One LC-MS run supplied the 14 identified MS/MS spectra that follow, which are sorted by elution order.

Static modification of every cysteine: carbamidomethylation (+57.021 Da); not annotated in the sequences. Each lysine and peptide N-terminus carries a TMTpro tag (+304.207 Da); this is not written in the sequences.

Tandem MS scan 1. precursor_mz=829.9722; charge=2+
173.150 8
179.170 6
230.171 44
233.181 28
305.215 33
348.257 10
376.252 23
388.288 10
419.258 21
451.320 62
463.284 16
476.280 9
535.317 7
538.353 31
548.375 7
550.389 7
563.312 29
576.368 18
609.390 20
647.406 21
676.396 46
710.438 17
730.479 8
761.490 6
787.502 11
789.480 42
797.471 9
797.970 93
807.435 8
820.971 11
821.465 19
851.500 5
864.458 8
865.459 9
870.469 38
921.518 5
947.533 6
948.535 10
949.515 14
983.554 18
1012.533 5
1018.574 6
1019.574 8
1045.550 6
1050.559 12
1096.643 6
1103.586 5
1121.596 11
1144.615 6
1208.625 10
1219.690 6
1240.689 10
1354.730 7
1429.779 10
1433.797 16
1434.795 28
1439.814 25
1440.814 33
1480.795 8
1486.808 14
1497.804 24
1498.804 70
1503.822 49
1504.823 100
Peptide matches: {"NGSLICTASK": 0.99}
Matched intensity: 38% | Species: Homo sapiens | Neutral mass: 1657.930 Da | Order not fixed by the main ion series: none
Peak assignments:
- 451.32: y_1
- 676.40: b_4
- 789.48: b_5
- 870.47: y_5
- 305.22: cleaved tag
- 538.35: y_2
- 563.31: b_3
- 419.26: b_1
- 609.39: y_3
- 821.47: p-NH3++
- 983.55: y_6
- 710.44: y_4
- 949.52: b_6
- 1050.56: b_7
- 820.97: p-H2O++
- 1121.60: b_8
- 1208.63: b_9
- 1240.69: y_9
- 476.28: b_2
- 535.32: a_3
- 1096.64: y_7
- 761.49: a_5
- 921.52: a_6
- 1103.59: b_8-H2O
Further peaks fit a co-eluting peptide: ASLACGPM[+15.9949]VK (2+, m/z 829.47): b_2 463.28, y_2 550.39, b_3 576.37, b_4 647.41, b_5 807.44, y_5 851.50, b_6 864.46

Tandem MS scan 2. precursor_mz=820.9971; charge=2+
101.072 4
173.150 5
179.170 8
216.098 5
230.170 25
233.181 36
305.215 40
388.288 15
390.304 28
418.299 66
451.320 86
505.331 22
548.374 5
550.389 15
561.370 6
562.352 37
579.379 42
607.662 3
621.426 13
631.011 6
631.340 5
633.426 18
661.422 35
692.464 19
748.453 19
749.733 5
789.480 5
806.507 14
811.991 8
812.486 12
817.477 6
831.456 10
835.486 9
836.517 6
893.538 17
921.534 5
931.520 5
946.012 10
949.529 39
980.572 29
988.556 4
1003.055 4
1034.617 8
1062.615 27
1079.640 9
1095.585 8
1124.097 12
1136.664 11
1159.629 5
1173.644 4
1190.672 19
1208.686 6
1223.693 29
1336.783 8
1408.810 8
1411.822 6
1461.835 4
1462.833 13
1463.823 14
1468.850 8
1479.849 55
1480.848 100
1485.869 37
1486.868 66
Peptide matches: {"LSGVSSNIQK": 0.99}
Matched intensity: 56% | Species: Homo sapiens | Neutral mass: 1639.980 Da | Order not fixed by the main ion series: none
Peak assignments:
- 451.32: y_1
- 418.30: b_1
- 579.38: y_2
- 305.22: cleaved tag
- 949.53: b_7
- 562.35: b_3
- 661.42: b_4
- 980.57: y_6
- 1223.69: y_9
- 390.30: a_1
- 1062.62: b_8
- 505.33: b_2
- 1190.67: b_9
- 748.45: b_5
- 692.46: y_3
- 633.43: a_4
- 893.54: y_5
- 806.51: y_4
- 812.49: p-NH3++
- 1136.66: y_8
- 835.49: b_6
- 1079.64: y_7
- 811.99: p-H2O++
- 1034.62: a_8
- 817.48: b_6-H2O
- 561.37: y_2-H2O
- 931.52: b_7-H2O
- 789.48: y_4-NH3
- 921.53: a_7
- 101.07: imm(Q)
- 1173.64: b_9-NH3

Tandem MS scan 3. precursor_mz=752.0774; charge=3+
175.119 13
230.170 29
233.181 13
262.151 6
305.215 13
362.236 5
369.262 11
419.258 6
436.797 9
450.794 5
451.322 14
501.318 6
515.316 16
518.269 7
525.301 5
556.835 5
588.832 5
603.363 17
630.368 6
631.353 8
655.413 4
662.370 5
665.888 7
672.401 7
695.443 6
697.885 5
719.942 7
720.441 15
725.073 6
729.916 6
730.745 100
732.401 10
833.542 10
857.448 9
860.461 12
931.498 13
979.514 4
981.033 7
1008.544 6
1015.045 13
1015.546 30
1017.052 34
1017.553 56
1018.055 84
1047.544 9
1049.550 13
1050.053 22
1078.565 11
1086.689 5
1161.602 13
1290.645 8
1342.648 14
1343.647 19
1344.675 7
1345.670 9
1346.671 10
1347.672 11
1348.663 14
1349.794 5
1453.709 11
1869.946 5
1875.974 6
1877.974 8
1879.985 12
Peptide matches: {"KYEM[+15.9949]FAQTLQQSR": 0.90}
Matched intensity: 31% | Species: Homo sapiens | Neutral mass: 2253.210 Da | Order not fixed by the main ion series: none
Peak assignments:
- 730.75: p-CH4SO+++
- 515.32: b_3++
- 931.50: y_8
- 305.22: cleaved tag
- 175.12: y_1
- 1161.60: y_10-CH4SO
- 860.46: y_7
- 369.26: b_1++
- 1453.71: y_12-CH4SO
- 1078.57: y_9
- 732.40: y_6
- 631.35: y_5
- 1290.65: y_11-CH4SO
- 518.27: y_4
- 262.15: y_2
- 450.79: b_2++
- 697.89: b_6++
- 588.83: b_4++
- 662.37: b_5++

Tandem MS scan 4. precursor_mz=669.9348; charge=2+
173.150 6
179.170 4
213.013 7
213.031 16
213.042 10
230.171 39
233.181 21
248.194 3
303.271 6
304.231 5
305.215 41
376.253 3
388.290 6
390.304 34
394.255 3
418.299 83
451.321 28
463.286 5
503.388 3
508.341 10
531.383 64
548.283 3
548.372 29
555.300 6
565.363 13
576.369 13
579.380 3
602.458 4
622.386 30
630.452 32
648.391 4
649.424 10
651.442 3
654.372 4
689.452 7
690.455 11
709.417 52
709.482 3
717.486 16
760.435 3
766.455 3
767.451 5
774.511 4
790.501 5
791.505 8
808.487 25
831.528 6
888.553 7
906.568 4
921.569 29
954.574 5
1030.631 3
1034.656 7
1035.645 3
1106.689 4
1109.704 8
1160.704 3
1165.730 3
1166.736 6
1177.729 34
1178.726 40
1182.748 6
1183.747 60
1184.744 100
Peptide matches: {"ILVSGGGK": 0.99}
Matched intensity: 47% | Species: Homo sapiens | Neutral mass: 1337.855 Da | Order not fixed by the main ion series: none
Peak assignments:
- 418.30: b_1
- 531.38: b_2
- 709.42: y_5
- 305.22: cleaved tag
- 390.30: a_1
- 630.45: b_3
- 622.39: y_4
- 921.57: y_7
- 451.32: y_1
- 808.49: y_6
- 717.49: b_4
- 565.36: y_3
- 508.34: y_2
- 888.55: b_7
- 831.53: b_6
- 602.46: a_3
- 774.51: b_5
- 503.39: a_2

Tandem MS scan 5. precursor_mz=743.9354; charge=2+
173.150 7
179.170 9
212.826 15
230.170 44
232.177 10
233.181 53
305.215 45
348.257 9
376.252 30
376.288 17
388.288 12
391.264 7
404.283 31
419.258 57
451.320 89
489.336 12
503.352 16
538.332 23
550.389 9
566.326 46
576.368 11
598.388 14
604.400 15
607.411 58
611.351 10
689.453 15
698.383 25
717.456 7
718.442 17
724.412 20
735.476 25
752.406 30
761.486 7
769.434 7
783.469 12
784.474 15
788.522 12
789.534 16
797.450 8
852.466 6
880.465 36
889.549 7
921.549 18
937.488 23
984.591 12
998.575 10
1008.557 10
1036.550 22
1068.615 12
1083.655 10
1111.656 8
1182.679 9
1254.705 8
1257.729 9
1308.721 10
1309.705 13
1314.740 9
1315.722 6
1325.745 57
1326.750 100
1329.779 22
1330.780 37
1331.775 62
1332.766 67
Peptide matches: {"NFWQGVK": 0.99}
Matched intensity: 39% | Species: Homo sapiens | Neutral mass: 1485.856 Da | Order not fixed by the main ion series: none
Peak assignments:
- 451.32: y_1
- 607.41: y_3
- 419.26: b_1
- 566.33: b_2
- 305.22: cleaved tag
- 880.47: b_4
- 752.41: b_3
- 735.48: y_4
- 937.49: b_5
- 538.33: a_2
- 1036.55: b_6
- 724.41: a_3
- 921.55: y_5
- 718.44: y_4-NH3
- 1068.62: y_6
- 1008.56: a_6
- 550.39: y_2
- 391.26: a_1
- 717.46: y_4-H2O
- 852.47: a_4

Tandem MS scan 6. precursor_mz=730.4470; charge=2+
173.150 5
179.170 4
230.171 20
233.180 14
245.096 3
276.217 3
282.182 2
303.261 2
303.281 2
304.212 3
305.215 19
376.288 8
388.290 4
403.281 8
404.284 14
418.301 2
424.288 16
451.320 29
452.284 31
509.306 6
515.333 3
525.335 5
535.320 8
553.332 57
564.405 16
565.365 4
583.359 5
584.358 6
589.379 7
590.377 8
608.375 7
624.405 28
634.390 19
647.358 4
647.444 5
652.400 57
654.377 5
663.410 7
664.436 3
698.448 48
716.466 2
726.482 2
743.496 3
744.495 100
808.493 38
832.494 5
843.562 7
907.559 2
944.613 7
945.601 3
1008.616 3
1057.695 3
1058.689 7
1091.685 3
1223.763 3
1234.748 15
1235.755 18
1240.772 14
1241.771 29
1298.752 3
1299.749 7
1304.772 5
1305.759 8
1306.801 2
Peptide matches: {"FTVPM[+15.9949]LK": 0.98}
Matched intensity: 63% | Species: Homo sapiens | Neutral mass: 1458.879 Da | Order not fixed by the main ion series: P4-M5
Peak assignments:
- 744.50: y_4-CH4SO
- 652.40: b_3
- 553.33: b_2
- 698.45: p-CH4SO++
- 808.49: y_4
- 452.28: b_1
- 451.32: y_1
- 624.41: a_3
- 634.39: b_3-H2O
- 305.22: cleaved tag
- 424.29: a_1
- 564.41: y_2
- 535.32: b_2-H2O
- 843.56: y_5-CH4SO
- 944.61: y_6-CH4SO
- 832.49: b_5-CH4SO
- 647.44: y_3-CH4SO
- 525.34: a_2
- 1008.62: y_6
- 907.56: y_5

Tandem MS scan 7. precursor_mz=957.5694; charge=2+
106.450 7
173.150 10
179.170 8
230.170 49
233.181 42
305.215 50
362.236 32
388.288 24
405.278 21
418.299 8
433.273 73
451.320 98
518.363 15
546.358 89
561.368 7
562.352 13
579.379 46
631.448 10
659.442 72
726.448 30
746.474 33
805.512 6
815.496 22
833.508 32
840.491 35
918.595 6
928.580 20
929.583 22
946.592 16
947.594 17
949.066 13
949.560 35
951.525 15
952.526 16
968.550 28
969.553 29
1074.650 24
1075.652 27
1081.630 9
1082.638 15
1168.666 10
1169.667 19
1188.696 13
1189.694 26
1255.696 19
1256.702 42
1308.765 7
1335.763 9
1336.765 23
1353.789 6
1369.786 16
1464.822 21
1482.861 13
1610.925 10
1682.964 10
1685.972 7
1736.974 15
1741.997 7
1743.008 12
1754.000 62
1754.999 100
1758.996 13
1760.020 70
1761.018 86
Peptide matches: {"GALLSSIQNFQK": 0.99}
Matched intensity: 56% | Species: Homo sapiens | Neutral mass: 1913.124 Da | Order not fixed by the main ion series: none
Peak assignments:
- 451.32: y_1
- 546.36: b_3
- 433.27: b_2
- 659.44: b_4
- 305.22: cleaved tag
- 579.38: y_2
- 840.49: y_4
- 746.47: b_5
- 833.51: b_6
- 362.24: b_1
- 726.45: y_3
- 969.55: y_5 isotope
- 968.55: y_5
- 1075.65: b_8 isotope
- 1074.65: b_8
- 929.58: b_7-H2O isotope
- 815.50: b_6-H2O
- 405.28: a_2
- 928.58: b_7-H2O
- 1255.70: y_8
- 947.59: b_7 isotope
- 946.59: b_7
- 952.53: y_5-NH3 isotope
- 518.36: a_3
- 951.53: y_5-NH3
- 562.35: y_2-NH3
- 1188.70: b_9
- 949.07: p-NH3++
- 631.45: a_4
- 1168.67: y_7
- 1335.76: b_10
- 1081.63: y_6
- 561.37: y_2-H2O
- 918.60: a_7
- 805.51: a_6

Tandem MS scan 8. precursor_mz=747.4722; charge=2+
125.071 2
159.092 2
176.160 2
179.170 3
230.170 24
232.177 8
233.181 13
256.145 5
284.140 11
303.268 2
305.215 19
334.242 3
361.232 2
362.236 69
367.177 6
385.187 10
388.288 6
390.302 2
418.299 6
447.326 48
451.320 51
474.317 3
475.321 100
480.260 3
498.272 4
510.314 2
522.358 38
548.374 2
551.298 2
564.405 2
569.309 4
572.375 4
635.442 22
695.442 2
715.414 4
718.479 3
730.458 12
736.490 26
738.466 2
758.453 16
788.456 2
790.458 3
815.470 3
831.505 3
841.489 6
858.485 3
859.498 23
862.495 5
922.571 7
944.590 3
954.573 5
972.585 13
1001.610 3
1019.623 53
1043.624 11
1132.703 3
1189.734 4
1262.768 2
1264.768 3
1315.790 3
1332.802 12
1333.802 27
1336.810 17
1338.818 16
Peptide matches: {"GLPWTLAK": 0.99}
Matched intensity: 76% | Species: Homo sapiens | Neutral mass: 1492.930 Da | Order not fixed by the main ion series: none
Peak assignments:
- 475.32: b_2
- 362.24: b_1
- 1019.62: y_6
- 451.32: y_1
- 447.33: a_2
- 522.36: y_2
- 736.49: y_4
- 859.50: b_5
- 635.44: y_3
- 305.22: cleaved tag
- 758.45: b_4
- 972.59: b_6
- 730.46: a_4
- 284.14: int(PW)
- 1043.62: b_7
- 385.19: int(PWT)
- 922.57: y_5
- 367.18: int(PWT-H2O)
- 841.49: b_5-H2O
- 256.15: int(PW-CO)
- 954.57: b_6-H2O
- 498.27: int(LPWT)
- 572.38: b_3
- 569.31: int(PWTLA)
- 831.51: a_5
- 1132.70: y_7
- 1001.61: y_6-H2O
- 334.24: a_1
- 944.59: a_6
- 718.48: y_4-H2O
- 738.47: p-H2O++
- 510.31: y_6++
- 159.09: imm(W)

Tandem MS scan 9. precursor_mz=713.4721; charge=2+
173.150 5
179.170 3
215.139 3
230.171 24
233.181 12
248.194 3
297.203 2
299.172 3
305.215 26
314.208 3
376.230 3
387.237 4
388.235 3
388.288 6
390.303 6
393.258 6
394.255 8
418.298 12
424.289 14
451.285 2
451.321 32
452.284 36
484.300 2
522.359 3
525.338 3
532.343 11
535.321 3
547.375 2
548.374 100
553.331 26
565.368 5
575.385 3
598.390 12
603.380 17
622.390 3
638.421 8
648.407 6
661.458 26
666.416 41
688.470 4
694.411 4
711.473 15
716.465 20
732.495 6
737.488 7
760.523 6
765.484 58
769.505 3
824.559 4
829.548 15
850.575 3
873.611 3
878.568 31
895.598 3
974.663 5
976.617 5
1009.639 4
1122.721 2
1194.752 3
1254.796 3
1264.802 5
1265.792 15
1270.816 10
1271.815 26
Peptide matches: {"FTLVLPK": 0.99}
Matched intensity: 59% | Species: Homo sapiens | Neutral mass: 1424.930 Da | Order not fixed by the main ion series: none
Peak assignments:
- 548.37: y_2
- 765.48: b_4
- 666.42: b_3
- 452.28: b_1
- 451.32: y_1
- 878.57: b_5
- 661.46: y_3
- 305.22: cleaved tag
- 553.33: b_2
- 424.29: a_1
- 638.42: a_3
- 737.49: a_4
- 648.41: b_3-H2O
- 760.52: y_4
- 974.66: y_6
- 314.21: int(TLV)
- 535.32: b_2-H2O
- 850.58: a_5
- 525.34: a_2
- 215.14: int(TL)
- 873.61: y_5

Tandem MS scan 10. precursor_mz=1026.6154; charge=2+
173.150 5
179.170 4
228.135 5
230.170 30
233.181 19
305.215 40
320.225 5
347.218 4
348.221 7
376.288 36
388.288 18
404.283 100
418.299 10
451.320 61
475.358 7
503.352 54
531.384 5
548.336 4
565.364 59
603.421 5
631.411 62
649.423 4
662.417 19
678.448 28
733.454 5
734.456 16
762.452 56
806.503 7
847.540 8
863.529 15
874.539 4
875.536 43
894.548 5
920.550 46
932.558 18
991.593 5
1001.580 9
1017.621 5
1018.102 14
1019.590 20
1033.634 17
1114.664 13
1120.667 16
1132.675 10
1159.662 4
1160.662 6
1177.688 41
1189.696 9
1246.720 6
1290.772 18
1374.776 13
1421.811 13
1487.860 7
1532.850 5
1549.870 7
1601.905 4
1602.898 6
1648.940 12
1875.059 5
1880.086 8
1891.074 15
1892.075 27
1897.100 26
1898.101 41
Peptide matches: {"VVQMLGSLGGQINK": 0.99}
Matched intensity: 77% | Species: Homo sapiens | Neutral mass: 2051.216 Da | Order not fixed by the main ion series: none
Peak assignments:
- 404.28: b_1
- 631.41: b_3
- 451.32: y_1
- 565.36: y_2
- 762.45: b_4
- 503.35: b_2
- 920.55: y_6
- 875.54: b_5
- 1177.69: y_9
- 305.22: cleaved tag
- 376.29: a_1
- 678.45: y_3
- 1019.59: b_7
- 1290.77: y_10
- 932.56: b_6
- 1033.63: y_7
- 1120.67: y_8
- 734.46: a_4
- 863.53: y_5
- 1018.10: p-NH3++
- 1374.78: b_11
- 1421.81: y_11
- 1114.66: b_8-H2O
- 1648.94: y_13
- 1132.68: b_8
- 1189.70: b_9
- 1001.58: b_7-H2O
- 847.54: a_5
- 1487.86: b_12
- 806.50: y_4
- 1549.87: y_12
- 475.36: a_2
- 1602.90: b_13 isotope
- 1160.66: y_9-NH3
- 1246.72: b_10
- 991.59: a_7
- 1532.85: y_12-NH3
- 603.42: a_3
- 228.14: int(VQ)
- 548.34: y_2-NH3
- 1601.91: b_13

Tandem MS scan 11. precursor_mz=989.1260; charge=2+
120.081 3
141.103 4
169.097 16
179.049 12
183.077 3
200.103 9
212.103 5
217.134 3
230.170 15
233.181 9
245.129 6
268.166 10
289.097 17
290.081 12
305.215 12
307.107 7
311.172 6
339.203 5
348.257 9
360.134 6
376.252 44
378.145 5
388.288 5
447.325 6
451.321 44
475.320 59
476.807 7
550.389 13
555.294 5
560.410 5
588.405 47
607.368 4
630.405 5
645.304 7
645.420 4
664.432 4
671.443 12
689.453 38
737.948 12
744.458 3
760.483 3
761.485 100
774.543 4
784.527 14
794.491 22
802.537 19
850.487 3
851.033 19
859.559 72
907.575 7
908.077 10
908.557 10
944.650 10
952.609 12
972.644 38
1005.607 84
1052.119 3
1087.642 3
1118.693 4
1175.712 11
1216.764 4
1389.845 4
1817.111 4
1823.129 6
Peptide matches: {"AVITIGIPFPNVK": 0.99}
Matched intensity: 74% | Species: Homo sapiens | Neutral mass: 1976.237 Da | Order not fixed by the main ion series: none
Peak assignments:
- 761.49: y_4
- 1005.61: y_6
- 859.56: b_6
- 475.32: b_2
- 588.41: b_3
- 376.25: b_1
- 451.32: y_1
- 689.45: b_4
- 972.64: b_7
- 802.54: b_5
- 784.53: b_5-H2O
- 550.39: y_2
- 305.22: cleaved tag
- 671.44: b_4-H2O
- 1175.71: y_8
- 268.17: int(GIP)
- 908.56: y_5
- 944.65: a_7
- 348.26: a_1
- 311.17: int(PNV)
- 447.33: a_2
- 245.13: int(PF)
- 212.10: int(PN)
- 555.29: int(PFPNV)
- 560.41: a_3
- 1118.69: y_7
- 774.54: a_5
- 664.43: y_3
- 1389.85: y_10
- 1216.76: b_9
- 120.08: imm(F)
- 217.13: int(PF-CO)
- 744.46: y_4-NH3

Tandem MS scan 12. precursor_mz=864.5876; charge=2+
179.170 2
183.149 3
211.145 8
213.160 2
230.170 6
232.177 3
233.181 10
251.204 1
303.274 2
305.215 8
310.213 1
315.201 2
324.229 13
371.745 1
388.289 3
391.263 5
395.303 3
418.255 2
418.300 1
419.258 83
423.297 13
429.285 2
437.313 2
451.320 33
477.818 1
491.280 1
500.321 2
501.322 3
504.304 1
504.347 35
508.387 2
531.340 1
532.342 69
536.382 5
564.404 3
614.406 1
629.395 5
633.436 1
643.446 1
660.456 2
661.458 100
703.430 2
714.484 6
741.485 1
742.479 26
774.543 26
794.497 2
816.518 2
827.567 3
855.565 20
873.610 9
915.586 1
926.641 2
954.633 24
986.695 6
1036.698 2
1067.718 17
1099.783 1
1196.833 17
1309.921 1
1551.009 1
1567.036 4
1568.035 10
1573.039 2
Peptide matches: {"NIPIIVLPLK": 0.99}
Matched intensity: 87% | Species: Homo sapiens | Neutral mass: 1727.161 Da | Order not fixed by the main ion series: none
Peak assignments:
- 661.46: y_3
- 419.26: b_1
- 532.34: b_2
- 504.35: a_2
- 451.32: y_1
- 774.54: y_4
- 742.48: b_4
- 954.63: b_6
- 855.57: b_5
- 1196.83: y_8
- 1067.72: b_7
- 324.23: int(IPI)
- 423.30: int(PIIV)
- 873.61: y_5
- 211.15: int(IP)
- 305.22: cleaved tag
- 714.48: a_4
- 986.70: y_6
- 536.38: int(PIIVL)
- 391.26: a_1
- 629.40: b_3
- 564.40: y_2
- 827.57: a_5
- 183.15: int(IP-CO)
- 437.31: y_5++
- 213.16: int(IV)
- 926.64: a_6
- 633.44: int(PIIVLP)
- 1309.92: y_9
- 1099.78: y_7
- 643.45: y_3-H2O
- 310.21: int(VLP)

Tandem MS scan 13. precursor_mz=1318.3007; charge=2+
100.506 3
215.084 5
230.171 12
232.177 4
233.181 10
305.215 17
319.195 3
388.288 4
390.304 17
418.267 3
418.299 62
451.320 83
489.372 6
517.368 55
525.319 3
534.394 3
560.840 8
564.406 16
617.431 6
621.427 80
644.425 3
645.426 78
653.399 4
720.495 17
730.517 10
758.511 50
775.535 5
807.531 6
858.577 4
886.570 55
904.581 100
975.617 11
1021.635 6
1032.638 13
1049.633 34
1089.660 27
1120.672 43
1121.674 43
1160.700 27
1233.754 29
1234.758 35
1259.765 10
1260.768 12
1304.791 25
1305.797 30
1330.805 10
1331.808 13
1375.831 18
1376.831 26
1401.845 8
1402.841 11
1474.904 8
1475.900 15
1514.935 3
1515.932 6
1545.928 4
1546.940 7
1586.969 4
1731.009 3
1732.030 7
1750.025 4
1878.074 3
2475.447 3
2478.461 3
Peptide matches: {"LVQIEYALAAVAGGAPSVGIK": 0.90}
Matched intensity: 66% | Species: Homo sapiens | Neutral mass: 2634.587 Da | Order not fixed by the main ion series: E5-A7
Peak assignments:
- 904.58: y_6
- 451.32: y_1
- 621.43: y_3
- 645.43: b_3
- 418.30: b_1
- 886.57: y_6-H2O
- 517.37: b_2
- 758.51: b_4
- 1160.70: y_10
- 1089.66: y_9
- 720.50: y_4
- 305.22: cleaved tag
- 390.30: a_1
- 564.41: y_2
- 1331.81: y_12 isotope
- 1032.64: y_8
- 1260.77: y_11 isotope
- 1402.84: y_13 isotope
- 975.62: y_7
- 1330.81: y_12
- 730.52: a_4
- 1259.77: y_11
- 1401.85: y_13
- 617.43: a_3
- 807.53: y_5
- 489.37: a_2
- 1878.07: y_17
- 1731.01: y_16-H2O
- 1514.94: y_14

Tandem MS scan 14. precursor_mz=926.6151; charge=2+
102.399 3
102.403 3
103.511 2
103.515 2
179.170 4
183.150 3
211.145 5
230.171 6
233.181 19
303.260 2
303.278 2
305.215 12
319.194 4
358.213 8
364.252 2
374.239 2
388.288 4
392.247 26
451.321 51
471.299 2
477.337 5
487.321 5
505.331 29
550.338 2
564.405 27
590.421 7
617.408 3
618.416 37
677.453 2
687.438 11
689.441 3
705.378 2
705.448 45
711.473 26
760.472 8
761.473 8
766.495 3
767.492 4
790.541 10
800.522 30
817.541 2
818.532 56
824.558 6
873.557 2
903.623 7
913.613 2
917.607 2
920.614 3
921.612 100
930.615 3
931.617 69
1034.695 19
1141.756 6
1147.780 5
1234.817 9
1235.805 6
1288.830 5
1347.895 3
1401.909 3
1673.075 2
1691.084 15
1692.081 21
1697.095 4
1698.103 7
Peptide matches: {"SLLSLLPLFLK": 0.99}
Matched intensity: 81% | Species: Homo sapiens | Neutral mass: 1851.216 Da | Order not fixed by the main ion series: none
Peak assignments:
- 921.61: y_5
- 931.62: b_6
- 818.53: b_5
- 451.32: y_1
- 705.45: b_4
- 618.42: b_3
- 800.52: b_5-H2O
- 505.33: b_2
- 564.41: y_2
- 711.47: y_3
- 392.25: b_1
- 1034.70: y_6
- 305.22: cleaved tag
- 687.44: b_4-H2O
- 790.54: a_5
- 1234.82: y_8
- 358.21: int(PLF)
- 903.62: a_6
- 590.42: a_3
- 1141.76: b_8
- 824.56: y_4
- 211.15: int(LP)
- 1147.78: y_7
- 477.34: a_2
- 1288.83: b_9
- 487.32: b_2-H2O
- 1347.90: y_9
- 1401.91: b_10
- 183.15: int(LP-CO)
- 471.30: int(LPLF)
- 364.25: a_1
- 677.45: a_4
- 917.61: p-H2O++
- 913.61: b_6-H2O

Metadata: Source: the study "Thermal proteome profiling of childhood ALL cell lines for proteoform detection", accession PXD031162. Sample organism: Homo sapiens. Cells heated 3 min at 8 temperatures (41–63 °C), freeze-thaw lysis, soluble fraction digested with Lys-C/trypsin, TMTpro 16-plex labeled (two cell lines per set), HiRIEF fractionation (pI 3-10), nanoLC C18 on Q Exactive HF, DDA top5 HCD. Sample conditions: material: cells; health: childhood B cell precursor acute lymphoblastic leukemia; extract: soluble protein after heat treatment; fraction: 56. The protease here was trypsin. Measured on Q Exactive HF (HCD).